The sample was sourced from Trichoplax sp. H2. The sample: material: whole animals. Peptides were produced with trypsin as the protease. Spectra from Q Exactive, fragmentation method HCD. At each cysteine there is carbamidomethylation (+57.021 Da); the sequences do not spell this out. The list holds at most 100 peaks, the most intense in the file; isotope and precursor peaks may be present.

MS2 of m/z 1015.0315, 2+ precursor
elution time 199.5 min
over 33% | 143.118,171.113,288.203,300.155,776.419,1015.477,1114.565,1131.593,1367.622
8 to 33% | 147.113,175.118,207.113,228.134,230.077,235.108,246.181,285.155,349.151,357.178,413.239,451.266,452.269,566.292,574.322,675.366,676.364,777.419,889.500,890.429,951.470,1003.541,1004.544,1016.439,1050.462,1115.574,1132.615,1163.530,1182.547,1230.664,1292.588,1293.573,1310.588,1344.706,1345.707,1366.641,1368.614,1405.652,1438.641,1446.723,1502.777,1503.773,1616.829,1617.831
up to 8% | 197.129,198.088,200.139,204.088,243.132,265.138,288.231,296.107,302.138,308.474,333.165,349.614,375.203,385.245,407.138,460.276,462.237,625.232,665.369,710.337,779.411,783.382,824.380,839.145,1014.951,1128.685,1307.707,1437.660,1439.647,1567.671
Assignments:
147.113 y1
246.181 y2
460.276 y4
574.322 y5
675.366 y6
776.419 y7
889.500 y8
1003.541 y9
1131.593 y10
1230.664 y11
1344.706 y12
1502.777 y14
1616.829 y15
171.113 b2
300.155 b3
413.239 b4
1114.565 y10-NH3
566.292 b6-H2O
143.118 a2
385.245 a4
200.139 int(IN-CO)
228.134 int(IN)
230.077 int(ND)
243.132 int(EI)
285.155 int(ING)
357.178 int(EIN)
676.364 y6 isotope
777.419 y7 isotope
1004.544 y9 isotope
1115.574 y10-NH3 isotope
1345.707 y12 isotope
1503.773 y14 isotope
1617.831 y15 isotope
Interpretation: AVEINGTNVQNLTTNDVVK (99%)
PTMs: none
Chemical formula: C85H145N25O32
Theoretical neutral mass: 2028.0487 Da
Explained intensity: 57%
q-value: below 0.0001
Neutral mass: 2028.048 Da
Stretches of unproven order: A1-V2, G6-T7, D16-V17
Further peaks fit a co-eluting peptide: SFNLEAGQNCQNVDYLR/2 at m/z 1014.47, with y1 175.118, b2 235.108, y2 288.203, b3 349.151, y3 451.266, b4 462.237, y12 1437.660